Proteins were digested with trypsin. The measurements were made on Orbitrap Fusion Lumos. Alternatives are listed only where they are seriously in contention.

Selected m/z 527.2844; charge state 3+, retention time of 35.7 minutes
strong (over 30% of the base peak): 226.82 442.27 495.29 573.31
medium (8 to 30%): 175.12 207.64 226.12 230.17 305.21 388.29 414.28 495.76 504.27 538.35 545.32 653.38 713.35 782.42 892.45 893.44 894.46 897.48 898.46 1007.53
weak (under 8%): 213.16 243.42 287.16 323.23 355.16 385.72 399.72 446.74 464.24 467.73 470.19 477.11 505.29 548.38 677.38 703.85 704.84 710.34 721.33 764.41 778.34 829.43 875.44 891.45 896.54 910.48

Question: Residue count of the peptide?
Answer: 8 residues.

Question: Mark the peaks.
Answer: 538.35 y2 | 653.38 y3 | 782.42 y4 | 910.48 y5 | 1007.53 y6 | 504.27 y6++ | 442.27 b1 | 573.31 b2 | 287.16 b2++ | 399.72 b4++ | 464.24 b5++ | 764.41 y4-H2O | 446.74 y5-H2O++ | 495.76 y6-NH3++ | 414.28 a1 | 545.32 a2 | 226.12 internal PQ | 355.16 internal PQE | 470.19 internal PQED | 677.38 internal EDK[TMTpro] | 305.21 whole tag

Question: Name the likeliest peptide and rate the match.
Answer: [TMTpro]-HMPQEDK[TMTpro]S
Confidence: 0.99

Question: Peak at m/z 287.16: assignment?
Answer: The ion observed at m/z 287.16 is b2++. It represents the first 2 residues (HM), charge 2+.

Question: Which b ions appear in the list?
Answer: b1, b2, b4 and b5.

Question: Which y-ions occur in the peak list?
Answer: y2, y3, y4, y5 and y6.

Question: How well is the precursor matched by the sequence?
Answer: That is an error of -0.5 ppm, since the calculated m/z is 527.2847.